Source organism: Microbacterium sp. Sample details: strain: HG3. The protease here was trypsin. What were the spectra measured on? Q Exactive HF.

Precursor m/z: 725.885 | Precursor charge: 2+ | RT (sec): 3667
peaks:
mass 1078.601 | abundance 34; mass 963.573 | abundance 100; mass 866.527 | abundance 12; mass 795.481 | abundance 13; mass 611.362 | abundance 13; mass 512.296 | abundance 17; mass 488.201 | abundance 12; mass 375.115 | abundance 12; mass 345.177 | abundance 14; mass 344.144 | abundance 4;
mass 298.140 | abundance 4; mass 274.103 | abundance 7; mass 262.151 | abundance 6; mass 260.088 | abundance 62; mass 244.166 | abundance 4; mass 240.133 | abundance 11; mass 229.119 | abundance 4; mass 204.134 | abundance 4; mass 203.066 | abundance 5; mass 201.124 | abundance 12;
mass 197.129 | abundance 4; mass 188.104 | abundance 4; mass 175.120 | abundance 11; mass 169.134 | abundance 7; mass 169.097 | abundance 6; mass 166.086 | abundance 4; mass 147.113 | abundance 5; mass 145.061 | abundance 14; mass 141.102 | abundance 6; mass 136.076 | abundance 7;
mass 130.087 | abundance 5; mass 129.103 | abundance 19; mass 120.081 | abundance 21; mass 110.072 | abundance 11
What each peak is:
- 963.57: y9
- 260.09: b3
- 1078.60: y10
- 512.30: y4
- 145.06: b2
- 611.36: y5
- 795.48: y7
- 201.12: internal LS
- 488.20: b5
- 866.53: y8
- 240.13: internal PAA
- 110.07: imm(H)
- 175.12: y1
- 141.10: internal PA-28
- 169.10: internal PA
- 262.15: y2
- 229.12: internal DI
- 344.14: internal DID
Assignment: SGDIDPAALVHLSR [highly likely, 85%]; SGDLDPAALVHLSR [less likely, 10%]
I/L variants: identical fragment masses.
Bond coverage: 10 of 13 | Measured neutral mass: 1449.755 Da